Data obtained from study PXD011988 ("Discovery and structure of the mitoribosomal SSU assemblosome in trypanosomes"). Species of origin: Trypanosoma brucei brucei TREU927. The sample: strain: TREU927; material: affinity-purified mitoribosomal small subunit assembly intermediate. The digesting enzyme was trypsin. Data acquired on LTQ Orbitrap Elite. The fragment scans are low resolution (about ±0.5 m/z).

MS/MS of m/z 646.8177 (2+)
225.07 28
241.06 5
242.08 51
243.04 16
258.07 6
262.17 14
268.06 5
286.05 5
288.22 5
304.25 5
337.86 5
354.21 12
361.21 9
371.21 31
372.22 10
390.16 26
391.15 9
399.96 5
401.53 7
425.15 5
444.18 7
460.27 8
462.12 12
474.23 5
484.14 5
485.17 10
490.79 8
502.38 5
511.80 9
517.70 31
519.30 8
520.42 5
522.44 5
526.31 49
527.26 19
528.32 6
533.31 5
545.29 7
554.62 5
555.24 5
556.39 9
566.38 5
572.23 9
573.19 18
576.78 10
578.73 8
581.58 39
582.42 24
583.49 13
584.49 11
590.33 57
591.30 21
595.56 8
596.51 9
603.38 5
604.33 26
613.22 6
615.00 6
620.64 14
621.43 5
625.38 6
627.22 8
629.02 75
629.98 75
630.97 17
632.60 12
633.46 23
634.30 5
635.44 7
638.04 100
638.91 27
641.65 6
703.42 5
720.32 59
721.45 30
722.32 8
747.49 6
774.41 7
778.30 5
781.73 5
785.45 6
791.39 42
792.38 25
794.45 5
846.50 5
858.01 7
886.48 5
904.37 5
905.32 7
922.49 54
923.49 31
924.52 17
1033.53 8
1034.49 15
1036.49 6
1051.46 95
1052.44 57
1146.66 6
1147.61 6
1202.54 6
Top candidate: IQEMASNESRK
Probability: 99%
PTMs: none
Molecular formula: C51H89N17O20S
Monoisotopic mass: 1291.6190 Da
Precursor error: +1.4 ppm
Backbone bonds with an ion: 9 of 10
Protein: tRNA/rRNA methyltransferase SpoU type domain-containing protein (Tb09.211.3800, Q38DC9)
Precursor neutral mass: 1291.621 Da
Residues whose order the peaks leave open: S9-R10
Peaks accounted for:
b2-NH3: 225.07
b2: 242.08
b3-NH3: 354.21
b3: 371.21
y3: 390.16
y3 13C: 391.15
a4: 474.23
b4-H2O: 484.14
b4-NH3: 485.17
y4: 519.30
y9(2+): 526.31
a5: 545.29
b5-H2O: 555.24
b5: 573.19
y10(2+): 590.33
y5: 633.46
y5 13C: 634.30
precursor-H2O(2+): 638.04
y6-NH3: 703.42
y6: 720.32
y6 13C: 721.45
y7: 791.39
y7 13C: 792.38
y8-H2O: 904.37
y8-NH3: 905.32
y8: 922.49
y8 13C: 923.49
y9-NH3: 1034.49
y9: 1051.46
y9 13C: 1052.44
b10: 1146.66
b10 13C: 1147.61